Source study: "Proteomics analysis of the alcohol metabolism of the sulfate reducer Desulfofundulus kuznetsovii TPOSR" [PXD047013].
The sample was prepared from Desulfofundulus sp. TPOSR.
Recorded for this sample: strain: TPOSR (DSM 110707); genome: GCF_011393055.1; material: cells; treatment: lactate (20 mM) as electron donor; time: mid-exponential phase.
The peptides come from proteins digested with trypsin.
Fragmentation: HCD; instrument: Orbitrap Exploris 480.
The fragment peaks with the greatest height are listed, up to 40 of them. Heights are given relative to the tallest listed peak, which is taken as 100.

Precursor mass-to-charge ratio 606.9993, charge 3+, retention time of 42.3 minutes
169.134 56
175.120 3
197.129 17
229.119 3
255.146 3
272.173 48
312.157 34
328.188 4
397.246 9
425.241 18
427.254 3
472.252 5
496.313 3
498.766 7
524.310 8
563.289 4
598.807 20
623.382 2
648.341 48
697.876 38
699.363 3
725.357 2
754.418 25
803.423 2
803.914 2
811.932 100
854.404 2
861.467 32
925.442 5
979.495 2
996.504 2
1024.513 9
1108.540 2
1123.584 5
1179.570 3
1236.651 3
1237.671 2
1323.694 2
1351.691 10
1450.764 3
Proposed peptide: PVDLVVAEAARPEAEPR (prob. 99%)
Modifications: none; Theoretical neutral mass: 1817.9636 Da; Backbone bonds with an ion: 11 of 16; Protein match: Phosphoglycerate kinase (pgk, A0A1M6C497); Location: 263-279; Precursor neutral mass: 1817.976 Da
Matched peaks:
a2 169.134
y1 175.120
b2 197.129
internal-DL 229.119
y2-NH3 255.146
y2 272.173
b3 312.157
internal-VDL 328.188
a4 397.246
b4 425.241
internal-VDLV 427.254
y4 472.252
a5 496.313
y9++ 498.766
b5 524.310
y10++ 563.289
y11++ 598.807
b6 623.382
y12++ 648.341
y13++ 697.876
y14++ 754.418
y15-NH3++ 803.423
y15++ 811.932
y16++ 861.467
y9-NH3 979.495
y10-NH3 1108.540
y11-NH3 1179.570